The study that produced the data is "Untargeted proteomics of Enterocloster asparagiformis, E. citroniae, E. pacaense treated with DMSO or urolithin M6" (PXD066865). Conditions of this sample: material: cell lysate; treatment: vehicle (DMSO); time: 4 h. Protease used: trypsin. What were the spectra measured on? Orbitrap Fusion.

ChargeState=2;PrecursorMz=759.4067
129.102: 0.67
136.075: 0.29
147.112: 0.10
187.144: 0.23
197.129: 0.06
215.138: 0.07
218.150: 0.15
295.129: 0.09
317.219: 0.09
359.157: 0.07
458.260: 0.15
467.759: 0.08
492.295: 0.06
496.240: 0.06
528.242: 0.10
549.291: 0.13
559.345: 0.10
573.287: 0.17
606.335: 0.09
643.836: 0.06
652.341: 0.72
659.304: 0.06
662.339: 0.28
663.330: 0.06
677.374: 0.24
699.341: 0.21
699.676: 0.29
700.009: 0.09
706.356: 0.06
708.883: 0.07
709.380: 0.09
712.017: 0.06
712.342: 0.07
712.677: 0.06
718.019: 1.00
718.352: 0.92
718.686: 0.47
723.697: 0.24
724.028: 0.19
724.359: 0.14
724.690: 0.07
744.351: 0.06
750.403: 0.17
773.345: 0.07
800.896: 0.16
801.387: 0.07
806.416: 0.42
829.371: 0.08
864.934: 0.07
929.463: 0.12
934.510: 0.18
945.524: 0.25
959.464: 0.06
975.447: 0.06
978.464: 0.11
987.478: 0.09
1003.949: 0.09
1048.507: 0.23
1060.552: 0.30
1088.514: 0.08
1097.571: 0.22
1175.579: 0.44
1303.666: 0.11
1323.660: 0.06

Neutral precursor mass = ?
It comes to 1516.799 Da, via (m/z − 1.00728) × 2.

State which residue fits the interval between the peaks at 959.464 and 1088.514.
Here the gap is 129.050, a match for glutamate (E) with its residue mass of 129.043.

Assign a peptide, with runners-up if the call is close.
TLKDN[Deamidated]GTLDEIVAK
ID confidence: almost certain

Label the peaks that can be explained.
y1 (147.112), y2 (218.150), y3 (317.219), y5 (559.345), y9 (945.524), y10 (1060.552), y11 (1175.579), y12 (1303.666), y12^2+ (652.341), y13^2+ (708.883), b2 (215.138), b4 (458.260), b5 (573.287), b9 (959.464), b10 (1088.514), y1-H2O (129.102), b2-H2O (197.129), a2 (187.144), parent-H2O^2+ (750.403), KDN[Deamidated] internal (359.157), y13^2+ 13C (709.380)

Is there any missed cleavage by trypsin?
1 in total, after K3.

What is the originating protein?
Basic amino acid ABC transporter substrate-binding protein (WMQ36_02350, A0ABV1D088, Enterocloster hominis), residues 264 to 277.